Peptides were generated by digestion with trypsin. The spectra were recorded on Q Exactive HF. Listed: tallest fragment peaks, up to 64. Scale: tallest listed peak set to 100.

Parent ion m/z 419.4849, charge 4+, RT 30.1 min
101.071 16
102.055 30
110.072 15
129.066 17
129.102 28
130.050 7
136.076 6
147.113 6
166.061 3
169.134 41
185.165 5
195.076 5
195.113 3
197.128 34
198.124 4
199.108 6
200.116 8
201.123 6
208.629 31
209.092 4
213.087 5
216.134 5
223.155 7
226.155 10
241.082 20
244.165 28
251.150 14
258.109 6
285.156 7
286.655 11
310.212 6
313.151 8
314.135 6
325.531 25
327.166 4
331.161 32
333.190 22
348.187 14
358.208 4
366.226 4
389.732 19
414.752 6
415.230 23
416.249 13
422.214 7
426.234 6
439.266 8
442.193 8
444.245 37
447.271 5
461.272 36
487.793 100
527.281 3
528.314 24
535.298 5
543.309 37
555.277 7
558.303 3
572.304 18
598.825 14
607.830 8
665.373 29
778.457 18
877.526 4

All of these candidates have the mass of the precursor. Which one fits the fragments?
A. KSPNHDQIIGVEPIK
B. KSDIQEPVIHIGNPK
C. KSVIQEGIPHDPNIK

Answer: B (KSDIQEPVIHIGNPK). Counting the matched b and y ions gives 2 for A, 18 for B and 2 for C.

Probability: 99%
Ions assigned:
487.793: y9 2+
169.134: int. PV-CO
543.309: y10-H2O 2+
444.245: b4
197.128: int. PV
331.161: b3
102.055: immonium E
665.373: y6
129.102: y1-H2O
244.165: y2
325.531: y9 3+
528.314: y5
415.230: y4
333.190: y6 2+
389.732: y7 2+
778.457: y7
572.304: b5
101.071: immonium Q
110.072: immonium H
251.150: int. IH
416.249: a4
286.655: b5 2+
226.155: y2-H2O
607.830: y11-NH3 2+
439.266: y8 2+
313.151: b3-H2O
422.214: int. HIGN
555.277: b5-NH3
223.155: int. IH-CO
285.156: int. IGN
314.135: b3-NH3
310.212: int. PVI
147.113: y1
199.108: b2-NH3
258.109: int. QE
426.234: b4-H2O
216.134: b2
447.271: int. PVIH
198.124: b2-H2O
877.526: y8
358.208: y3